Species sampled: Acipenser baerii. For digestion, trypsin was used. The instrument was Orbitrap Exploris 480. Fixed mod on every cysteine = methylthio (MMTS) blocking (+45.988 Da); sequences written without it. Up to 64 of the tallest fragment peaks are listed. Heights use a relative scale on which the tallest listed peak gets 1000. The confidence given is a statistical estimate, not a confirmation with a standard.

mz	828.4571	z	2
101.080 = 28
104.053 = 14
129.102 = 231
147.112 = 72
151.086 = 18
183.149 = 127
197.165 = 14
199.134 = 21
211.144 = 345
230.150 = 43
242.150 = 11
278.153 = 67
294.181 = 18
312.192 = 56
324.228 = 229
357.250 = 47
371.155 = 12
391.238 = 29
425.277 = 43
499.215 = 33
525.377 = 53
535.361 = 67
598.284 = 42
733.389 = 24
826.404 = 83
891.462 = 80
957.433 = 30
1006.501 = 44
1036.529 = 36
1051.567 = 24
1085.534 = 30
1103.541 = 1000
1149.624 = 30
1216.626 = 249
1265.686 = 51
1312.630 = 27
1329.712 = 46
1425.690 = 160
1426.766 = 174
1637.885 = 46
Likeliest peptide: KTPLLPDSAQVN(+0.98)IMK
Confidence in the match: uncertain
Not ruled out: KTPILPDSAQVN(+0.98)IMK - uncertain
I/L variants: identical fragment masses.
Measured neutral mass: 1654.900 Da
Annotation under the best match:
104.053 immonium M
129.102 y1-H2O+
147.112 y1+
183.149 internal PL-CO
211.144 internal PL
230.150 b2+
278.153 y2+
294.181 internal TPL-H2O
312.192 internal TPL
324.228 internal PLL
371.155 internal PDSA
391.238 y3+
425.277 internal TPLL
499.215 internal PDSAQ
535.361 b5-H2O+
598.284 internal PDSAQV
733.389 y6+
891.462 y8+
1006.501 y9+
1051.567 b10+
1085.534 y10-H2O+
1103.541 y10+
1216.626 y11+
1265.686 b12+
1329.712 y12+
1426.766 y13+